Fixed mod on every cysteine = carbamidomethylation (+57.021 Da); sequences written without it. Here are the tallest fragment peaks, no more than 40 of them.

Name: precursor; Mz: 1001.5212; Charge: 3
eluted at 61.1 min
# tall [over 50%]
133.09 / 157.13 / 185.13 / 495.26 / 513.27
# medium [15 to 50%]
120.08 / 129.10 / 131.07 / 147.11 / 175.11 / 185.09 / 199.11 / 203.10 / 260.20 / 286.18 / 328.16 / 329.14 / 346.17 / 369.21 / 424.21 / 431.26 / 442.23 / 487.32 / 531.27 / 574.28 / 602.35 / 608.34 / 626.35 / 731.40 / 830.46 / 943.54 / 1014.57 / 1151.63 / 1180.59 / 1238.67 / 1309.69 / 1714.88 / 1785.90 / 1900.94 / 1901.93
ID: ALTTGSLPTFIDAGSNFASHAIVEDNLIK (near certain, 99%)
Modifications: none; Formula: C134H212N34O44; Monoisotopic mass: 3001.5397 Da; Matched intensity: 76%; Backbone bonds with an ion: 17 of 28; Taxon: Homo sapiens; Precursor neutral mass: 3001.542 Da
Explained peaks:
mz,ion
120.08,immonium F
129.10,y1-18
147.11,y1
157.13,a2
185.09,internal-TT-18
185.13,b2
199.11,internal-PT
203.10,internal-TT
260.20,y2
286.18,b3
328.16,internal-PTF-18
346.17,internal-PTF
369.21,b4-18
487.32,y4
513.27,b6-18
531.27,b6
574.28,internal-PTFID
602.35,y5
626.35,b7-18
731.40,y6
830.46,y7
943.54,y8
1014.57,y9
1151.63,y10
1238.67,y11
1309.69,y12
1714.88,y16
1785.90,y17
1900.94,y18
1901.93,y18 isotope

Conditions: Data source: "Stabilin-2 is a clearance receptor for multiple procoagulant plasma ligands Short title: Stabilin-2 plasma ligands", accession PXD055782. organism=Homo sapiens. Sample details: material: cultured cells incubated with human plasma; treatment: human plasma and biotin (TurboID proximity labeling); extract: streptavidin pull-down of biotinylated proteins. The sample was digested using trypsin. Data were collected with HCD fragmentation on Q Exactive.